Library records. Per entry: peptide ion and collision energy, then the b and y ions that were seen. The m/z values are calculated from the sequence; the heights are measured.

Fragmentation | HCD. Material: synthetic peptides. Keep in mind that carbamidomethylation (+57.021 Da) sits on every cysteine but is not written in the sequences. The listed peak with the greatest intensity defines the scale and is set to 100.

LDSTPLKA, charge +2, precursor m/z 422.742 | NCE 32
1. 218.150 73 y2
2. 229.118 55 b2
3. 316.150 6 b3
4. 331.234 10 y3
5. 428.287 100 y4
6. 514.251 5 b5
7. 529.334 20 y5
8. 616.366 53 y6
9. 731.393 81 y7
10. 755.430 5 b7

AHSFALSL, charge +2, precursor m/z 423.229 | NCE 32
1. 110.071 23 imm H
2. 132.102 100 y1
3. 209.103 66 b2
4. 219.134 99 y2
5. 296.135 36 b3
6. 357.682 1 b7^2
7. 443.204 33 b4
8. 514.241 90 b5
9. 627.325 28 b6
10. 714.357 6 b7

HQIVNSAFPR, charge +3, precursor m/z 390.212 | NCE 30
1. 136.589 2 y2^2
2. 175.119 66 y1
3. 210.124 6 y3^2
4. 239.642 2 b4^2
5. 266.125 60 b2
6. 272.172 74 y2
7. 340.180 2 b6^2
8. 379.209 79 b3
9. 419.240 100 y3
10. 478.277 39 b4
11. 490.277 35 y4
12. 577.309 36 y5
13. 592.320 27 b5
14. 679.352 6 b6
15. 691.352 21 y6

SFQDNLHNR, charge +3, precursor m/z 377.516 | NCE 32
1. 175.119 30 y1
2. 213.614 23 y3^2
3. 235.108 7 b2
4. 270.156 10 y4^2
5. 289.162 60 y2
6. 327.178 10 y5^2
7. 384.691 10 y6^2
8. 426.221 100 y3
9. 448.720 2 y7^2
10. 539.305 25 y4
11. 653.348 28 y5
12. 768.375 21 y6

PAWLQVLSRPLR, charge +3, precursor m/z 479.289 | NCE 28
1. 169.097 15 b2
2. 175.119 2 y1
3. 355.176 4 b3
4. 385.256 1 y3
5. 420.774 2 y7^2
6. 484.804 15 y8^2
7. 541.346 28 y9^2
8. 634.385 100 y10^2
9. 669.904 68 y11^2

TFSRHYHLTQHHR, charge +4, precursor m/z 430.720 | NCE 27
1. 156.593 6 y2^2
2. 175.119 24 y1
3. 225.122 16 y3^2
4. 310.167 12 y7^3
5. 312.178 29 y2
6. 339.675 5 y5^2
7. 364.521 21 y8^3
8. 396.217 17 y6^2
9. 424.548 4 b10^3
10. 449.237 17 y3
11. 464.747 22 y7^2
12. 491.252 100 y11^3
13. 492.257 3 b4
14. 521.765 4 b8^2
15. 540.275 48 y12^3
16. 572.288 5 b9^2
17. 577.295 4 y4
18. 629.315 16 b5
19. 636.318 15 b10^2
20. 678.343 16 y5
21. 704.847 5 b11^2
22. 791.427 11 y6

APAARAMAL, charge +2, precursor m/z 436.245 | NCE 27
1. 132.102 16 y1
2. 169.097 14 b2
3. 203.139 10 y2
4. 240.134 3 b3
5. 335.179 17 b7^2
6. 370.697 4 b8^2
7. 400.726 100 y8^2
8. 467.272 1 b5
9. 538.310 2 b6
10. 561.318 3 y5
11. 632.355 17 y6
12. 669.350 22 b7
13. 703.392 67 y7
14. 740.387 15 b8
15. 800.445 17 y8

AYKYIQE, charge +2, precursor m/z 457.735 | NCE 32
1. 148.060 94 y1
2. 235.108 21 b2
3. 276.119 27 y2
4. 363.203 26 b3
5. 389.203 12 y3
6. 526.266 100 b4
7. 552.266 7 y4
8. 639.350 60 b5
9. 680.361 82 y5
10. 767.409 6 b6
11. 843.425 13 y6